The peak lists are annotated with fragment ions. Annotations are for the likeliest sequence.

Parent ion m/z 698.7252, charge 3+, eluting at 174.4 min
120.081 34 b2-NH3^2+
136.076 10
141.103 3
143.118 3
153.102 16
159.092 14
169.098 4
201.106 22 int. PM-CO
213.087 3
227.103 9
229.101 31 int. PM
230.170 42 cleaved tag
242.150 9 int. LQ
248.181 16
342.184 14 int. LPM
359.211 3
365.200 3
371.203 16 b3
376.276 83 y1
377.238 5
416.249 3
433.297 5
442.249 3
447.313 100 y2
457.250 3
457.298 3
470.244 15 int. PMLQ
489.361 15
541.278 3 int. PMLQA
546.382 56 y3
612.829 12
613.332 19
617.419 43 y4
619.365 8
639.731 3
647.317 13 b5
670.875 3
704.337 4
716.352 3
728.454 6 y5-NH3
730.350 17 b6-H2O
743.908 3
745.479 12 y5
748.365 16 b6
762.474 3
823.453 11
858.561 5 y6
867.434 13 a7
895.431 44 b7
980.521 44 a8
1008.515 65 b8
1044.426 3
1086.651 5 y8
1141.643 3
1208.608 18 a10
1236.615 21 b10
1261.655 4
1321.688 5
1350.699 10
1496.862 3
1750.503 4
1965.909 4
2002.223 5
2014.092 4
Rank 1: RVDFETFLPMLQAVAK[+229.1629]
Probability: 99%
Could also be: none
PTMs: a TMT 6/10/11-plex tag on K16; Elemental formula: C94[13C]4H157N22[15N]O25S; Theoretical neutral mass: 2093.1546 Da; Explained intensity: 76%; Bonds covered: 11 of 15; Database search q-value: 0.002; Species: Homo sapiens; Measured neutral mass: 2093.154 Da; Order not shown by the fragments: R1-D3, F4-E5, P9-M10

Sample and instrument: The sample was obtained from Homo sapiens. Experimental condition: material: lung tissue; clinical group: never-smoker lung adenocarcinoma without EGFR or ALK alteration; extract: tryptic peptides, high-pH reversed-phase fraction, global proteome; fraction: 16. For digestion, trypsin was used. Mass spectrometer: Q Exactive. Fragmentation method: HCD.